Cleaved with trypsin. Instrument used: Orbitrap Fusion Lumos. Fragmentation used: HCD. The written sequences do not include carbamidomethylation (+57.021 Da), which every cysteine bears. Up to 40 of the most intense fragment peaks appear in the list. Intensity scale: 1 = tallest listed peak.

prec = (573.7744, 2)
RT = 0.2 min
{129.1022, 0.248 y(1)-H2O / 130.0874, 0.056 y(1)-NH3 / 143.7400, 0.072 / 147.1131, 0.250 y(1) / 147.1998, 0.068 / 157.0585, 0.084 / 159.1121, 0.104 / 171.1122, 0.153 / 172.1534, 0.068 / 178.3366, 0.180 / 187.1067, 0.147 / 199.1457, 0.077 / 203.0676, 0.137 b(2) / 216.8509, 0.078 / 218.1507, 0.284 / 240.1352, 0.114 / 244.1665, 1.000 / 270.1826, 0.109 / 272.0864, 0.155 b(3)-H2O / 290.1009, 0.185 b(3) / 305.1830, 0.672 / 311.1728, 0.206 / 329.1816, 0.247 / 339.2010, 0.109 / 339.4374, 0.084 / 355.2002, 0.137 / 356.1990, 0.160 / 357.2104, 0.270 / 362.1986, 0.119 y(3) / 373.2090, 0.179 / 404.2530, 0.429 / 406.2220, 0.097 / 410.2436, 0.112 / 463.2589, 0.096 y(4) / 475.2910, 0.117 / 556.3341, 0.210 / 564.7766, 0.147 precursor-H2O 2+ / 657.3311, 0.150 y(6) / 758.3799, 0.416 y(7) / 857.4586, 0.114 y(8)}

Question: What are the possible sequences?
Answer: SDSVTGHTSQK
Match confidence: 99%
Alternative assignments: none in contention

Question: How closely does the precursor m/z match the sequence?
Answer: The theoretical m/z is 573.7729, which gives an error of +2.6 ppm.

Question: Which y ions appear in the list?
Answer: y1, y3, y4, y6, y7 and y8.